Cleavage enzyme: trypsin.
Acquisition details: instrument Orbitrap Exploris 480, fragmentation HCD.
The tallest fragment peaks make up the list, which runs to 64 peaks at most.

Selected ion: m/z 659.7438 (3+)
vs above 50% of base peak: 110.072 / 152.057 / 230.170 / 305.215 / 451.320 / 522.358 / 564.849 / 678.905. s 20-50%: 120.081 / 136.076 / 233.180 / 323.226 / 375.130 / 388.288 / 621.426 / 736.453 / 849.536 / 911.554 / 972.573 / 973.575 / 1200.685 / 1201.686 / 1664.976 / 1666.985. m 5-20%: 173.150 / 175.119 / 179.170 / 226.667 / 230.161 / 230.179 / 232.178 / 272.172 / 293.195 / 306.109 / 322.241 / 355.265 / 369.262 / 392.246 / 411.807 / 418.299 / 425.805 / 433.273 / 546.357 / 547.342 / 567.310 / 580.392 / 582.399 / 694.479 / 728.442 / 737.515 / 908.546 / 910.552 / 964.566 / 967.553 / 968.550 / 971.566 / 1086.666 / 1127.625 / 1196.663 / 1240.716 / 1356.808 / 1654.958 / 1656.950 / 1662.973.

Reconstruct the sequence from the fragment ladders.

Charge 3+ and m/z 659.7438 put the neutral mass of the precursor at 1976.210 Da.

The y-ion series, read from the C-terminus, with a start of 19.018 (water plus a proton):
y1 451.320: +432.302 = K(+304.21)
y2 522.358: +71.038 = A
y3 621.426: +99.068 = V
y4 736.453: +115.027 = D
y5 849.536: +113.083 = L/I
y6 964.566: +115.030 = D
y7 1127.625: +163.059 = Y
y8 1240.716: +113.091 = L/I
Subtract the last y ion from the whole peptide (MH+): 736.50 = K(+304.21) with the terminal +304.21

b ladder (N-terminus first), start = proton (1.007):
b1 737.515: +736.508 = K(+304.21) with the terminal +304.21
b(n) 1356.808: +619.293 = a gap of unknown composition
Interval from the last b ion to the full peptide (MH+ less H2O): 602.40 = a gap of unknown composition

Peptide matched to the spectrum: [+304.2071]-K[+304.2071]LYDIDVAK[+304.2071], computed mass 1976.213 Da. Caveat: nothing in these steps tells L from I.

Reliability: confident, 99%
Peaks accounted for:
451.32,y1
305.22,tag ion
522.36,y2
678.91,b6^2
564.85,b4^2
621.43,y3
136.08,Y immonium
736.45,y4
849.54,y5
369.26,b1^2
425.81,b2^2
737.52,b1
1356.81,b6
1240.72,y8
964.57,y6
728.44,b7^2
1127.63,y7